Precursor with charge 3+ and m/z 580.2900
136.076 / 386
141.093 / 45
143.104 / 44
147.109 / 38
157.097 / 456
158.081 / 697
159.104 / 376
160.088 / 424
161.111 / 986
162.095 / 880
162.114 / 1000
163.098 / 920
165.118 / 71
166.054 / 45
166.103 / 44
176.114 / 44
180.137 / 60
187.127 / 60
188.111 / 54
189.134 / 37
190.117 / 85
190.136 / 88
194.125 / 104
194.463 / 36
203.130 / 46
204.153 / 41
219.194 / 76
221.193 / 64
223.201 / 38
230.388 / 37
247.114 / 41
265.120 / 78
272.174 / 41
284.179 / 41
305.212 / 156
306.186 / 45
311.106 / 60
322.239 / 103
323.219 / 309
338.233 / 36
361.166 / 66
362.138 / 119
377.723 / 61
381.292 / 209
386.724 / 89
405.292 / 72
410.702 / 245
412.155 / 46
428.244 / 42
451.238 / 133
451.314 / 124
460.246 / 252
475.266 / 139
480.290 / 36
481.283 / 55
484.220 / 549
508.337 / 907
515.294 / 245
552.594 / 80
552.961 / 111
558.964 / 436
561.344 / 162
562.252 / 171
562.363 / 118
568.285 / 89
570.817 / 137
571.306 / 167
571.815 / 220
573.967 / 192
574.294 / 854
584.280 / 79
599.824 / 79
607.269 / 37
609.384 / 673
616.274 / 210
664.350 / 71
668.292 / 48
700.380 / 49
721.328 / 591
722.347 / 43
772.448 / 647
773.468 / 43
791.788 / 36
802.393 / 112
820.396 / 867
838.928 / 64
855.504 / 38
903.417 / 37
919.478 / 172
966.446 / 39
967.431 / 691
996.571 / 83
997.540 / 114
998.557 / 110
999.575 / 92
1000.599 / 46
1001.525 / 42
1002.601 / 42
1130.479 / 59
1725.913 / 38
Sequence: [iTRAQ8plex]-GDDEVM[Oxidation]YTGK[iTRAQ8plex] (90%)
Modifications: an iTRAQ 8-plex tag on the N-terminus, oxidation on M6 and an iTRAQ 8-plex tag on K10; Calculated monoisotopic mass: 1737.8705 Da; Precursor mass error: -12.8 ppm; Intensity explained: 37%; Backbone bonds with an ion: 7 of 9; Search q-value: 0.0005; Protein match: Rhodanese domain-containing protein (PTTT1_LOCUS46201, A0A8J9X808); Protein positions: 100-109; Taxon: Phaeodactylum tricornutum; Observed mass: 1737.848 Da
Peak assignments: 508.337 -> y2, 820.396 -> b5, 574.294 -> y7^2, 967.431 -> b6, 609.384 -> y3, 772.448 -> y4, 721.328 -> b4, 558.964 -> p-CH4SO^3, 136.076 -> Imm-Y, 460.246 -> y5^2, 919.478 -> y5, 305.212 -> cleaved tag, 451.238 -> y5-H2O^2, 451.314 -> y1, 802.393 -> b5-H2O, 386.724 -> y4^2, 377.723 -> y4-H2O^2, 1130.479 -> b7, 1001.525 -> y6-NH3, 428.244 -> y5-CH4SO^2

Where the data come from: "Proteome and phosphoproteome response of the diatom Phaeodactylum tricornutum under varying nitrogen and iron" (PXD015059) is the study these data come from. Sampled organism(s): Phaeodactylum tricornutum. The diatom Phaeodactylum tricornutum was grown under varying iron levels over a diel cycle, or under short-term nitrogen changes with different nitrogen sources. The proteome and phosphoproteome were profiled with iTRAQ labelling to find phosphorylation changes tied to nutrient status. Sample conditions: material: cells. Digestion enzyme: trypsin. Run on LTQ Orbitrap Velos.